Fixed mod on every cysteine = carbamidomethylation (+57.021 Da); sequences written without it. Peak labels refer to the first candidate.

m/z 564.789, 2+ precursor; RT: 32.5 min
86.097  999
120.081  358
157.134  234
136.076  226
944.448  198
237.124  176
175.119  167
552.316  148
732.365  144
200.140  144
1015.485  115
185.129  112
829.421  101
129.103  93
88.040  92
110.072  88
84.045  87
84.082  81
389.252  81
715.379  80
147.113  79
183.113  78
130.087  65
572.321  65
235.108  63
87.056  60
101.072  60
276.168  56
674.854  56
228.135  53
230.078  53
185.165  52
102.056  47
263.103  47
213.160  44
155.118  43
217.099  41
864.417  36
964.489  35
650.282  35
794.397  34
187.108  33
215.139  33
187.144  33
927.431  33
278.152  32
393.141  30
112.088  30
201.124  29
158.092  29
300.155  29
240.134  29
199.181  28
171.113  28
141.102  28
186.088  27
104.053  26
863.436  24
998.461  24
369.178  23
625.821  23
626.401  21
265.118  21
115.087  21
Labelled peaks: 175.119 is y1 | 276.168 is y2 | 389.252 is y3 | 552.316 is y4 | 715.379 is y5 | 829.421 is y6 | 944.448 is y7 | 1015.485 is y8 | 185.129 is b2 | 300.155 is b3 | 158.092 is y1-NH3 | 998.461 is y8-NH3 | 157.134 is a2 | 187.144 is int(LT-CO) | 215.139 is int(LT) | 230.078 is int(DN) | 393.141 is int(DNY) | 86.097 is imm. L/I | 87.056 is imm. N | 88.040 is imm. D | 112.088 is imm. R-NH3 | 136.076 is imm. Y
Putative peptide: LADNYYLTR (confidence 0.99)
Modifications: none | Elemental formula: C51H77N13O16 | Calculated mass: 1127.5611 Da | Cleavages seen: 8 of 8

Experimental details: Cleavage enzyme: trypsin. Peptide fragmentation: HCD.